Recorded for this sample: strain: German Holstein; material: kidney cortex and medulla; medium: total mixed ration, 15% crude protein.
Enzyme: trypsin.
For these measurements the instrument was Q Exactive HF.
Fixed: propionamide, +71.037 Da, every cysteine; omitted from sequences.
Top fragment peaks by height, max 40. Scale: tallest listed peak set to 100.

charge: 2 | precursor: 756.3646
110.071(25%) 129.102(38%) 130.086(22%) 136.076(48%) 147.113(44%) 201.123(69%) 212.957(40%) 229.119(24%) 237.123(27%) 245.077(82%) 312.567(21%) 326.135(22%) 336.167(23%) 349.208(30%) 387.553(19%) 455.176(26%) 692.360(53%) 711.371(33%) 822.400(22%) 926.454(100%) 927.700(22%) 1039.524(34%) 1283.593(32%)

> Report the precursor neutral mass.
M = (m/z − 1.00728) × 2 = 1510.715 Da.

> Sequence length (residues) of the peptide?
Length: 13 residues.

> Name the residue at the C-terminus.
K, that is, lysine.

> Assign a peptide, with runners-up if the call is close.
EVDELSQSFQTTK
Confidence: confident, 99%

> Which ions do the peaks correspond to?
129.102 y1-H2O+, 130.086 y1-NH3+, 147.113 y1+, 201.123 a2+, 229.119 b2+, 245.077 int. DE, 326.135 b3-H2O+, 349.208 y3+, 455.176 b4-H2O+, 711.371 y6+, 822.400 y7-NH3+, 926.454 y8+, 1039.524 y9+, 1283.593 y11+

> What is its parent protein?
Niban apoptosis regulator 1 (NIBAN1, F1N2F1), residues 477 to 489.